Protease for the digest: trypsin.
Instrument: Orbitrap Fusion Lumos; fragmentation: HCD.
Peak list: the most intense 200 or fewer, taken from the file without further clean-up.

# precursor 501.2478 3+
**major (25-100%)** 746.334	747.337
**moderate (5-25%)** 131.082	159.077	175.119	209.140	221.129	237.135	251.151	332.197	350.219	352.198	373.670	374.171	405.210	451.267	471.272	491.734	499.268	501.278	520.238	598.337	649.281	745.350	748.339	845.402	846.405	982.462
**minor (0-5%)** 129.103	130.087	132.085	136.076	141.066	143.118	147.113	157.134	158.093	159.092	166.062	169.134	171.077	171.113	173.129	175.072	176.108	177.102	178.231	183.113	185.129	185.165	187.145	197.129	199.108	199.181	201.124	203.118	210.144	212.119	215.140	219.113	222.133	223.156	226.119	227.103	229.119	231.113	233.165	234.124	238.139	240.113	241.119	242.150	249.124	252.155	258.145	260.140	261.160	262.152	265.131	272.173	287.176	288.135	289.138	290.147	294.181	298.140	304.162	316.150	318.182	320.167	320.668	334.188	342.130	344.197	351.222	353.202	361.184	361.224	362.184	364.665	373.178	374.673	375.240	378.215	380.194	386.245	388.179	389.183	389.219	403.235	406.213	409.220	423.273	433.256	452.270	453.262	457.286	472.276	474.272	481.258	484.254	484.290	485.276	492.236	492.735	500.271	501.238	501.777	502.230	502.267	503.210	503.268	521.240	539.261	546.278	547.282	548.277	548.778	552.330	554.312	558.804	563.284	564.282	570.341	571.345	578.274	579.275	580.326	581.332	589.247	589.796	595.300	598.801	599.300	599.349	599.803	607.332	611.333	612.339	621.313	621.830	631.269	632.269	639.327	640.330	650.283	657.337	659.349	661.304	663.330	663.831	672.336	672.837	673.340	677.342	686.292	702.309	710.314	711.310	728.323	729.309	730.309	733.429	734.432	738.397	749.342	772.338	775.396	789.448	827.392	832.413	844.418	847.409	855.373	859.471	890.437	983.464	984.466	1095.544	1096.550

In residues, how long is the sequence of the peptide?
Residue count: 13.

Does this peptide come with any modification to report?
Affirmative: deamidation on Q9.

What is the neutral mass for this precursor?
M = (m/z − 1.00728) × 3 = 1500.722 Da.

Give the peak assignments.
131.08 [a2]; 132.09 [a2+i]; 141.07 [b2-H2O]; 158.09 [y1-NH3]; 159.08 [b2]; 169.13 [int VP-CO]; 175.12 [y1]; 187.15 [int TL-CO]; 197.13 [int VP]; 199.11 [int PQ[+0.9840]-CO]; 209.14 [int HV-CO]; 210.14 [int HV-CO+i]; 215.14 [int TL]; 221.13 [int TF-CO]; 222.13 [int TF-CO+i]; 223.16 [int LH-CO]; 227.10 [int PQ[+0.9840]]; 231.11 [int TF-H2O]; 237.14 [int HV]; 238.14 [int HV+i]; 249.12 [int TF]; 251.15 [int LH]; 252.16 [int LH+i]; 288.14 [b3-H2O]; 289.14 [b3-H2O+i]; 304.16 [y2]; 320.17 [b6-H2O^2]; 320.67 [b6-H2O^2+i]; 334.19 [int HVP]; 342.13 [int PQ[+0.9840]D]; 350.22 [int LHV]; 351.22 [int LHV+i]; 352.20 [int TLH]; 353.20 [int TLH+i]; 364.67 [y6-H2O^2]; 373.67 [y6^2]; 374.17 [y6^2+i]; 374.67 [y6^2+2i]; 388.18 [y3-NH3]; 389.18 [b4-H2O]; 405.21 [y3]; 406.21 [y3+i]; 451.27 [int TLHV]; 452.27 [int TLHV+i]; 491.73 [y8^2]; 492.24 [y8^2+i]; 492.74 [y8^2+2i]; 499.27 [int FTLH]; 500.27 [int FTLH+i]; 502.23 [y4-H2O]; 503.21 [y4-NH3]; 520.24 [y4]; 521.24 [y4+i]; 548.28 [y9^2]; 548.78 [y9^2+i]; 589.80 [y10-H2O^2]; 598.80 [y10^2]; 599.30 [y10^2+i]; 599.80 [y10^2+2i]; 631.27 [y5-H2O]; 632.27 [y5-H2O+i]; 639.33 [b6-H2O]; 640.33 [b6-H2O+i]; 649.28 [y5]; 650.28 [y5+i]; 657.34 [b6]; 663.33 [y11-H2O^2]; 663.83 [y11-H2O^2+i]; 672.34 [y11^2]; 672.84 [y11^2+i]; 673.34 [y11^2+2i]; 728.32 [y6-H2O]; 729.31 [y6-NH3]; 730.31 [y6-NH3+i]; 738.40 [b7-H2O]; 746.33 [y6]; 747.34 [y6+i]; 748.34 [y6+2i]; 749.34 [y6+3i]; 827.39 [y7-H2O]; 845.40 [y7]; 846.41 [y7+i]; 847.41 [y7+2i]; 982.46 [y8]; 983.46 [y8+i]; 984.47 [y8+2i]; 1095.54 [y9]; 1096.55 [y9+i]

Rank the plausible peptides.
* GTFTLHVPQ[+0.9840]DTER | 0.99